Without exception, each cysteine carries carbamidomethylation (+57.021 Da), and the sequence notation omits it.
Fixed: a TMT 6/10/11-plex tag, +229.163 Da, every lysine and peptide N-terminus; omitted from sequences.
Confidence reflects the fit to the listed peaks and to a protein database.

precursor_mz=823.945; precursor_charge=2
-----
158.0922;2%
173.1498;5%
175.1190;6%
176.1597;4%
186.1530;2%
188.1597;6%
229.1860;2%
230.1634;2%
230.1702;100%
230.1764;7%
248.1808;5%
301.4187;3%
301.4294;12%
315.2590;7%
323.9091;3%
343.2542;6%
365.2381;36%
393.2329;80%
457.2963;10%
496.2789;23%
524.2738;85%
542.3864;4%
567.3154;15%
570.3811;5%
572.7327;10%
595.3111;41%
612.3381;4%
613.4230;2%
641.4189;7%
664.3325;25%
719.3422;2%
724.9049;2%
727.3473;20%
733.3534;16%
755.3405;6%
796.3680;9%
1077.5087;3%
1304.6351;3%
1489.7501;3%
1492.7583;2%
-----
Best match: INLAWTAGSNNTR
Estimated confidence: highly likely
Close rivals: n/a
Mods: only the fixed ones
Elemental formula: C68[13C]4H116N21[15N]O22
Calculated mass: 1645.8739 Da
Explained intensity: 27%
Backbone bonds with an ion: 6 of 12
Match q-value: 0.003
From protein: Non-selective voltage-gated ion channel VDAC3 (Vdac3, Q60931)
Protein positions: 206-218
Precursor neutral mass: 1645.875 Da
What each peak is:
* 230.1702 = intact tag
* 457.2963 = b2
* 641.4189 = b4
* 315.2590 = a1
* 175.1190 = y1
* 343.2542 = b1
* 570.3811 = b3
* 542.3864 = a3
* 1304.6351 = y12
* 1077.5087 = y10
* 613.4230 = a4
* 719.3422 = y7
* 158.0922 = y1-NH3

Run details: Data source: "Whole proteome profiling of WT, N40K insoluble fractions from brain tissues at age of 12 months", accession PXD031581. The biological source of the sample is Mus musculus. Recorded for this sample: run type: fraction series; material: hippocampus; time: 12 months of age; extract: RIPA-insoluble fraction (8 M urea, 2% SDS); tmt mix: wild type and N40K transgenic; fraction: 28. The enzyme used for digestion was trypsin. For these measurements the instrument was Q Exactive HF and fragmentation was done by HCD.